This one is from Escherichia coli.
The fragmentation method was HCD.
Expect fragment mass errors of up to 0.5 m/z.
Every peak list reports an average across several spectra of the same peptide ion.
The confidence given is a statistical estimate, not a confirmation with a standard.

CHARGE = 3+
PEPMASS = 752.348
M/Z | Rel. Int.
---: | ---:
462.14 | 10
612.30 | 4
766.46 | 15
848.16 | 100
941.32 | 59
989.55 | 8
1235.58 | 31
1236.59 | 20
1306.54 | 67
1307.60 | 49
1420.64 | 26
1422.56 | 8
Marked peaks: [(1235.58, "y10"), (1306.54, "y11 +A"), (848.16, "y14++ +FQI"), (462.14, "b5"), (989.55, "y17-H2O++"), (941.32, "y16++ or b17++"), (1236.59, "y10 13C"), (1307.60, "y11 13C")]
Likeliest peptide: TSADSVFQIAC[+57.0215]HEETFGLDK
Conf.: 90%
Chemical formula: C97H147N25O35S
Calculated mass: 2254.0212 Da
Intensity explained: 87%
Source protein: Phosphopentomutase (deoB, P0A6K6)
Position in protein: 170-189
Species: Escherichia coli